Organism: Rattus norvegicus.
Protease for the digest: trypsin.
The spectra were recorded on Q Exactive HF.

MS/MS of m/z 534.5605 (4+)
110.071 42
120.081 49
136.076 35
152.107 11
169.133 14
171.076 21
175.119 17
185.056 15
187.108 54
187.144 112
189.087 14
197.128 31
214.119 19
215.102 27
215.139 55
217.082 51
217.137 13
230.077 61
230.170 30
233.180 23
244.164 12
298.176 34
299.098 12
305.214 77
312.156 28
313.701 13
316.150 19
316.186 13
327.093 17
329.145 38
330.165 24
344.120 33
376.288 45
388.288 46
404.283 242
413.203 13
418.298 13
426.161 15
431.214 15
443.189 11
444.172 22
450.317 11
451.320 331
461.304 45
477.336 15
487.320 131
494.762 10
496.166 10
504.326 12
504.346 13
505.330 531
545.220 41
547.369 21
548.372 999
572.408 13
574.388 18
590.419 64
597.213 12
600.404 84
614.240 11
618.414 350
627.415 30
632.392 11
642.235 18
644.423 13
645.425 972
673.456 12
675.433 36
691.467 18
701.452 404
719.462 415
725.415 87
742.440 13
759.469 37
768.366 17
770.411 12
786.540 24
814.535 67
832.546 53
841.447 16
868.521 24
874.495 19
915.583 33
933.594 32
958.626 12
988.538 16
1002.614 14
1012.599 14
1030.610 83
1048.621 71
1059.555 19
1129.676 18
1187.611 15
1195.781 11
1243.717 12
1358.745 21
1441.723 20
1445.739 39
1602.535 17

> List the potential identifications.
(+304.21)-VTITLTDVNDNPPK(+304.21) (firm)

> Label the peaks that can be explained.
- y1+ +K(+304.21), 451.320
- y2+ +P, 548.372
- y3+ +P, 645.425
- y4+ +N, 759.469
- y5+ +D, 874.495
- y6+ +N, 988.538
- b1+ +(+304.21)-V, 404.283
- b2+ +T, 505.330
- b3+ +I, 618.414
- b4+ +T, 719.462
- b5+ +L, 832.546
- b6+ +T, 933.594
- b7+ +D, 1048.621
- y3-H2O+, 627.415
- y4-NH3+, 742.440
- b2-H2O+, 487.320
- b3-H2O+, 600.404
- b4-H2O+, 701.452
- b5-H2O+, 814.535
- b6-H2O+, 915.583
- b7-H2O+, 1030.610
- b8-H2O+, 1129.676
- b9-H2O+, 1243.717
- b10-H2O+, 1358.745
- a1+, 376.288
- a2+, 477.336
- a3+, 590.419
- a4+, 691.467
- internal DV-CO, 187.108
- internal TI-CO, 187.144
- internal TD-CO, 189.087
- internal TI-H2O, 197.128
- internal VN, 214.119
- internal DV, 215.102
- internal TI, 215.139
- internal TD, 217.082
- internal ND, 230.077
- internal TIT-H2O, 298.176
- internal LTD-H2O, 312.156
- internal TDV, 316.150
- internal TIT, 316.186
- internal DVN, 329.145
- internal LTD, 330.165
- internal NDN, 344.120
- internal TLTD, 431.214
- internal VNDN, 443.189
- internal DVND, 444.172
- whole tag, 305.214

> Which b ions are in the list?
b1, b2, b3, b4, b5, b6 and b7.

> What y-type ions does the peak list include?
y1, y2, y3, y4, y5 and y6.

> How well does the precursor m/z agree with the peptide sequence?
Theoretical m/z 534.5605; mass error -0.1 ppm.